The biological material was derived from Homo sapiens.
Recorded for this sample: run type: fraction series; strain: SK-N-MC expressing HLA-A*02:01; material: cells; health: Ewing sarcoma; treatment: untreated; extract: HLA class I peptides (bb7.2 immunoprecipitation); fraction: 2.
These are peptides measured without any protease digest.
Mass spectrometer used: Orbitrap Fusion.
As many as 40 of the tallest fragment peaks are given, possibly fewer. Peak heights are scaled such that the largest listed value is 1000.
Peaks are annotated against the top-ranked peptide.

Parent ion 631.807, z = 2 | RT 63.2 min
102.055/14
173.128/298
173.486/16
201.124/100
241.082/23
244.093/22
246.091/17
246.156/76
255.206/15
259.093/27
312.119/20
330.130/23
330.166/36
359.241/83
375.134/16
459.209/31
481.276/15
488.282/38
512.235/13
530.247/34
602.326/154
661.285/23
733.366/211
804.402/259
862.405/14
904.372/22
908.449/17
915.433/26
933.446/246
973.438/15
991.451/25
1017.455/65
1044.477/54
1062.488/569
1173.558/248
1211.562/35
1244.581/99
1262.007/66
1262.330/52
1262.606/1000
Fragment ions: {"246.156": "y2 +RA", "359.241": "y3 +I", "488.282": "y4 +E", "602.326": "y5 +N", "733.366": "y6 +M", "804.402": "y7 +A", "933.446": "y8 +E", "1062.488": "y9 +E", "201.124": "b2 +SI", "330.166": "b3 +E", "459.209": "b4 +E", "530.247": "b5 +A", "661.285": "b6 +M", "904.372": "b8 +NE", "1017.455": "b9 +I", "1173.558": "b10 +R", "915.433": "y8-H2O", "1044.477": "y9-H2O", "512.235": "b5-H2O", "173.128": "a2", "1262.606": "p", "241.082": "int EE-H2O", "244.093": "int NE", "246.091": "int MN", "259.093": "int EE", "312.119": "int EEA-H2O", "330.130": "int EEA", "375.134": "int MNE", "102.055": "imm E"}
Candidates, best first:
#1 SIEEAMNEIRA: 0.99
Elemental formula: C51H87N15O20S
Intensity explained: 91%
Bond coverage: 9 of 10
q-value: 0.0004
Protein match: Sperm-associated antigen 7 (SPAG7, O75391)
Residues: 202-212
Organism: Homo sapiens
Precursor neutral mass: 1261.599 Da